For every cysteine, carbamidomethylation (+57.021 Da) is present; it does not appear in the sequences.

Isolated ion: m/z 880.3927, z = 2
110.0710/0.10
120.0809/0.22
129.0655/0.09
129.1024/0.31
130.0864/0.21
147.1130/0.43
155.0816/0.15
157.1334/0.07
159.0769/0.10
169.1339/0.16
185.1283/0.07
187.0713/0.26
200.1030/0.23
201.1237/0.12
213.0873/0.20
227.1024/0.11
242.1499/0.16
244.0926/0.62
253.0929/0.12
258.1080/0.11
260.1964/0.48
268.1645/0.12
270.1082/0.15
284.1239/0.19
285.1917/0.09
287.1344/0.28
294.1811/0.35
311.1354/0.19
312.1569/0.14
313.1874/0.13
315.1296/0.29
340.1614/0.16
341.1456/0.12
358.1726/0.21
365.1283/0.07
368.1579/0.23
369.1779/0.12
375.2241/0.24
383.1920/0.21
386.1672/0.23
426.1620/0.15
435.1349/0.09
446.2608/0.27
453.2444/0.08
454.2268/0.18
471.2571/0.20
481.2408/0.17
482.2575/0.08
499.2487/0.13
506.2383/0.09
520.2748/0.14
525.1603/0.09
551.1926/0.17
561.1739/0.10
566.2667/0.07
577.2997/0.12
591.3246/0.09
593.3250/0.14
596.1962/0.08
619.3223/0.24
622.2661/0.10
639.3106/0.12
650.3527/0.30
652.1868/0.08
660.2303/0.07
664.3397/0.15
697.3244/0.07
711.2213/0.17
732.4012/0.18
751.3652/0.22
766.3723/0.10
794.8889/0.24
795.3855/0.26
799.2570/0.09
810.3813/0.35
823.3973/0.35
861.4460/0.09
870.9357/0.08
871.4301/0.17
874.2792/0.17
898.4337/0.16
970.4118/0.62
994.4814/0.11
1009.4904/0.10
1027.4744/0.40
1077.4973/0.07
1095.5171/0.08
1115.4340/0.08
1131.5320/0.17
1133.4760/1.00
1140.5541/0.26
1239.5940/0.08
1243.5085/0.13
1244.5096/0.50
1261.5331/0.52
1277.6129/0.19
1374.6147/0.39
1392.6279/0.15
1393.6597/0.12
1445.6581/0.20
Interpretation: GEGAALQYCCGFADLK
Match probability: 0.99
Modifications: only the fixed ones | Elemental formula: C75H114N20O25S2 | Precursor error: +0.2 ppm | Explained intensity: 52% | Backbone bonds with an ion: 14 of 15 | Neutral mass: 1758.771 Da | Order taken from the database: G1-E2
Peak annotations: 147.1130 = y(1) | 260.1964 = y(2) | 375.2241 = y(3) | 446.2608 = y(4) | 593.3250 = y(5) | 650.3527 = y(6) | 810.3813 = y(7) | 970.4118 = y(8) | 1133.4760 = y(9) | 1261.5331 = y(10) | 1374.6147 = y(11) | 1445.6581 = y(12) | 187.0713 = b(2) | 244.0926 = b(3) | 315.1296 = b(4) | 386.1672 = b(5) | 499.2487 = b(6) | 129.1024 = y(1)-H2O | 130.0864 = y(1)-NH3 | 1244.5096 = y(10)-NH3 | 622.2661 = y(10)-H2O++ | 368.1579 = b(5)-H2O | 481.2408 = b(6)-H2O | 159.0769 = a(2) | 287.1344 = a(4) | 358.1726 = a(5) | 471.2571 = a(6) | 129.0655 = int GA | 157.1334 = int AL-CO | 185.1283 = int AL | 200.1030 = int GAA | 242.1499 = int LQ | 258.1080 = int EGA | 313.1874 = int ALQ | 365.1283 = int CGF | 525.1603 = int CCGF | 120.0809 = imm F
Likely co-fragmented peptide: IGPVDHIEFSSGPEFK (2+), giving 268.1645 = b(3) | 294.1811 = y(2) | 482.2575 = b(5) | 520.2748 = y(4) | 577.2997 = y(5) | 619.3223 = b(6) | 732.4012 = b(7) | 751.3652 = y(7) | 861.4460 = b(8) | 898.4337 = y(8) | 1027.4744 = y(9) | 1140.5541 = y(10) | 1239.5940 = b(12) | 1277.6129 = y(11)

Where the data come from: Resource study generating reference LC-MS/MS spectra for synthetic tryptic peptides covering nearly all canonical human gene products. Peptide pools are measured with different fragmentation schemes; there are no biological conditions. Sample conditions: run type: standard. MS2 fragmentation method: HCD. The sample consists of synthetic peptides.